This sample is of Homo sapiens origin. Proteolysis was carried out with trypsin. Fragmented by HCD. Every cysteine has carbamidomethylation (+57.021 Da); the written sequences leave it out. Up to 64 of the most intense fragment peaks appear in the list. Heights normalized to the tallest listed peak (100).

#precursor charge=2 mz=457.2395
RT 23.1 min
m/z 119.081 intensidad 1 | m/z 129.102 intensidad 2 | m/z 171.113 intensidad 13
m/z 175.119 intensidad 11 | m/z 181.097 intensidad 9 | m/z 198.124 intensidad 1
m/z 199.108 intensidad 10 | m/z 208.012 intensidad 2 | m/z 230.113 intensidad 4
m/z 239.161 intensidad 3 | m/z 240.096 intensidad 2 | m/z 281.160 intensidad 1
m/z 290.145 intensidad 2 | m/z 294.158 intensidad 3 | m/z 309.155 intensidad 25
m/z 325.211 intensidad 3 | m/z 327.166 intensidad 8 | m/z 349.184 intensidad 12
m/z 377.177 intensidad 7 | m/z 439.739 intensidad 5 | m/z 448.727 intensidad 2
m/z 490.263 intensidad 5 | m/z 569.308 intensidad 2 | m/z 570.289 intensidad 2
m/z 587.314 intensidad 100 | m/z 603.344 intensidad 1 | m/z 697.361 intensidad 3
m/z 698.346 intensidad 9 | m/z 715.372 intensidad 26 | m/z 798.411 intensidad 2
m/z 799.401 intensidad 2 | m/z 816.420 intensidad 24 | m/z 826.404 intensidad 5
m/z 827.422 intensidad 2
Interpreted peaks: {"175.12": "y1 +R", "290.15": "y2 +D", "377.18": "y3 +S", "490.26": "y4 +L", "587.31": "y5 +P", "294.16": "y5²⁺", "715.37": "y6 +Q", "816.42": "y7 +T", "199.11": "b2 +PT", "327.17": "b3 +Q", "569.31": "y5-H2O", "570.29": "y5-NH3", "697.36": "y6-H2O", "698.35": "y6-NH3", "349.18": "y6-H2O²⁺", "798.41": "y7-H2O", "799.40": "y7-NH3", "181.10": "b2-H2O", "309.16": "b3-H2O", "171.11": "a2", "448.73": "precursor-NH3²⁺", "230.11": "int TQ"}
Call: PTQPLSDR [very high, 99%]
Monoisotopic mass: 912.4665 Da | Bond coverage: 7 of 7 | Protein's organism: Homo sapiens | Observed mass: 912.464 Da | Residues whose order the peaks leave open: none